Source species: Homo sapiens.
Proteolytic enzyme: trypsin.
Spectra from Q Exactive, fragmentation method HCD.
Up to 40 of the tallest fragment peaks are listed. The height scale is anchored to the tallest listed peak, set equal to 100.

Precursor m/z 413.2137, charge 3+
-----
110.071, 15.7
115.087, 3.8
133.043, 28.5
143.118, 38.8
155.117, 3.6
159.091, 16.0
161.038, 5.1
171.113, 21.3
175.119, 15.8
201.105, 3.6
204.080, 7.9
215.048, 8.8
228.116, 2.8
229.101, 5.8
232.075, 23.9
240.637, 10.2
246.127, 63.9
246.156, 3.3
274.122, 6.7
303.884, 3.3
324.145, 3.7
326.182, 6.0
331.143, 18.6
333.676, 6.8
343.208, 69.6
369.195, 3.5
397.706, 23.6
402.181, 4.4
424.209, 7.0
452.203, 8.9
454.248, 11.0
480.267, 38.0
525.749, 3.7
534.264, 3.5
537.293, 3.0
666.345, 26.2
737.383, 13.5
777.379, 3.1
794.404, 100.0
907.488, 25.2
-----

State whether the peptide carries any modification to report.
Yes, the peptide carries carbamidomethylation on C3.

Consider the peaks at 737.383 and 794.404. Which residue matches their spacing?
Observed difference: 57.021. Matching residue: glycine (G). Residue mass: 57.021.

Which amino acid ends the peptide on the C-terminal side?
R, arginine.

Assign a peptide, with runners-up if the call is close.
VAC(cam)IGAWHPAR (confidence 99%)

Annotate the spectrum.
110.071 = imm H, 133.043 = imm C(cam), 143.118 = a2+, 159.091 = imm W, 171.113 = b2+, 175.119 = y1+, 204.080 = int. AC(cam)-CO, 232.075 = int. AC(cam), 240.637 = y4++, 246.127 = int. C(cam)I-CO, 246.156 = y2+, 274.122 = int. C(cam)I, 324.145 = int. WH, 326.182 = y3-NH3+, 331.143 = b3+, 333.676 = y5++, 343.208 = y3+, 369.195 = y6++, 397.706 = y7++, 402.181 = int. AC(cam)IG, 452.203 = int. GAWH, 454.248 = y8++, 480.267 = y4+, 525.749 = y9-NH3++, 534.264 = y9++, 666.345 = y5+, 737.383 = y6+, 777.379 = y7-NH3+, 794.404 = y7+, 907.488 = y8+